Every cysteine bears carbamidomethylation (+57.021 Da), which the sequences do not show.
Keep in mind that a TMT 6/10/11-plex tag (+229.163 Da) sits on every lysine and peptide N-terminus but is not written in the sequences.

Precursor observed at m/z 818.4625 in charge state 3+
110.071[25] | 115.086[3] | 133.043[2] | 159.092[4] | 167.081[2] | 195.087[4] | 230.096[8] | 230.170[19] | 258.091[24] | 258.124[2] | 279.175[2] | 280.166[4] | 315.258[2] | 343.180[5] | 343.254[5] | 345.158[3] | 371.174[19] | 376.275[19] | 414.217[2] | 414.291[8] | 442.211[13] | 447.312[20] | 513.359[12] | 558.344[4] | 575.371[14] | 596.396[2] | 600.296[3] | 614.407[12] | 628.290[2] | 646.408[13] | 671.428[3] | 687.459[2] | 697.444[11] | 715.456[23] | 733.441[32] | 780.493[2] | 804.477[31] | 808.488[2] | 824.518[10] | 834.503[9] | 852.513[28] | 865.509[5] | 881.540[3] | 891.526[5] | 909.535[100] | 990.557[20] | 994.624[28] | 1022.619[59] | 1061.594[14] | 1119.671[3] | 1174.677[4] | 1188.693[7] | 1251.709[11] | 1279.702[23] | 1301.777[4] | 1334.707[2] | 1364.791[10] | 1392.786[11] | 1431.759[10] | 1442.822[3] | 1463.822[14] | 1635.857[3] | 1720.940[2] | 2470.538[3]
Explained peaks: 376.275 (y1), 447.312 (y2), 575.371 (y3), 646.408 (y4), 733.441 (y5), 804.477 (y6), 990.557 (y7), 1061.594 (y8), 1174.677 (y9), 1334.707 (y10), 1431.759 (y11), 343.254 (b1), 414.291 (b2), 513.359 (b3), 614.407 (b4), 715.456 (b5), 852.513 (b6), 909.535 (b7), 1022.619 (b8), 1119.671 (b9), 1279.702 (b10), 1392.786 (b11), 1463.822 (b12), 1720.940 (b14), 558.344 (y3-NH3), 596.396 (b4-H2O), 697.444 (b5-H2O), 834.503 (b6-H2O), 891.526 (b7-H2O), 315.258 (a1), 687.459 (a5), 824.518 (a6), 881.540 (a7), 994.624 (a8), 1251.709 (a10), 1364.791 (a11), 195.087 (int(HG)), 230.096 (int(PC-CO)), 258.091 (int(PC)), 258.124 (int(AW)), 345.158 (int(CLA)), 371.174 (int(LPC)), 442.211 (int(PCLA)), 628.290 (int(PCLAW)), 110.071 (imm. H), 133.043 (imm. C(cam)), 159.092 (imm. W), 230.170 (tag ion)
Ranking: {"LAVTTHGLPCLAWASAQAK": "99%"}
PTMs: only the fixed ones | Monoisotopic mass: 2452.3666 Da | Explained intensity: 93% | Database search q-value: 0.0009 | Species: Homo sapiens | Residues the ladder does not order: none

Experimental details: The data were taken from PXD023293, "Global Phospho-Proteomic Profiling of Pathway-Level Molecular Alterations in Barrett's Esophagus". Source species: Homo sapiens. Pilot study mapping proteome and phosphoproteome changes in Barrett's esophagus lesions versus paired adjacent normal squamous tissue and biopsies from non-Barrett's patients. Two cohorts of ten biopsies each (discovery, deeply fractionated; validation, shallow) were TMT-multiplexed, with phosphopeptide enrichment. Sample conditions: material: esophageal biopsy; multiplexed: Barrett's esophagus, paired adjacent normal and non-Barrett's control biopsies. Proteins were digested with trypsin. The instrument was Q Exactive HF-X. Multiply charged fragments may be listed at their singly charged m/z, since the data were charge-deconvoluted.